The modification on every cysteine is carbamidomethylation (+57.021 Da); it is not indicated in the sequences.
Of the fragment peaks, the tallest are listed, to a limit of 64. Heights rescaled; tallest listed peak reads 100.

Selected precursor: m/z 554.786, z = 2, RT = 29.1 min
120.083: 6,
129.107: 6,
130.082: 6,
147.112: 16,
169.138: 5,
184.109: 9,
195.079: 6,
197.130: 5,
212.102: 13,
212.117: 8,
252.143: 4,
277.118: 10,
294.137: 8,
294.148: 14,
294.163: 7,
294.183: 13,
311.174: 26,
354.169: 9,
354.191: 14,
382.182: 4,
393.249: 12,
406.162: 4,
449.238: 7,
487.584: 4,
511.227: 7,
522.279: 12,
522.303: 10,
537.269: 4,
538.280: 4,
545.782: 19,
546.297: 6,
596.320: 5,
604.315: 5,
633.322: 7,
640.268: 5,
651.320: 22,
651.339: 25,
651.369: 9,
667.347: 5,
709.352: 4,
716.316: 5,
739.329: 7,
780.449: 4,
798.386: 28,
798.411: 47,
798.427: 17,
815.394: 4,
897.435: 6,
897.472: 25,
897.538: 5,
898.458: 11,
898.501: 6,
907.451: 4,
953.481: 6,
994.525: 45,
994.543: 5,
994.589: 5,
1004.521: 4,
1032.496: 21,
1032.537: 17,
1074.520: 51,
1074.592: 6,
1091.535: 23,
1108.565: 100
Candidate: NPVFEEVFK - 99%
Mods: none
Molecular formula: C53H77N11O15
Theoretical neutral mass: 1107.5601 Da
Matched intensity: 49%
Backbone bonds with an ion: 7 of 8
Peak labels: imm F = 120.083; y1 = 147.112; a2 = 184.109; b2-NH3 = 195.079; b2 = 212.102; b3-NH3 = 294.148; y2 = 294.183; b3 = 311.174; y3 = 393.249; int FEE = 406.162; y7^2 = 449.238; prec-H2O^2 = 545.782; y5-H2O = 633.322; y5 = 651.339; b6 = 716.316; y6 = 798.411; b7 = 815.394; y7 = 897.472; y8 = 994.525; prec = 1108.565

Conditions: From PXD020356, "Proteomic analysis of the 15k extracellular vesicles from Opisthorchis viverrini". Organism(s): Opisthorchis viverrini. The study characterises the proteome of the larger extracellular vesicles (microvesicles pelleting at 15,000 g) released by the liver fluke Opisthorchis viverrini. Vesicles were split into surface-exposed peptides, luminal cargo and membrane-associated proteins, and each fraction was analysed by LC-MS/MS. 15k EVs trypsin-shaved for surface peptides; sonicated to release cargo; pellet solubilised in Triton X-100/SDS for membrane proteins; SDS-PAGE in-gel digestion; Zip-Tip desalting; nanoLC C18 3-40% acetonitrile gradient; TripleTOF 6600 positive-mode IDA. The sample: material: extracellular vesicles pelleting at 15,000 g (microvesicles); extract: EV cargo (luminal) proteins. The protease used was trypsin. Tandem mass spectra were obtained on TripleTOF 6600.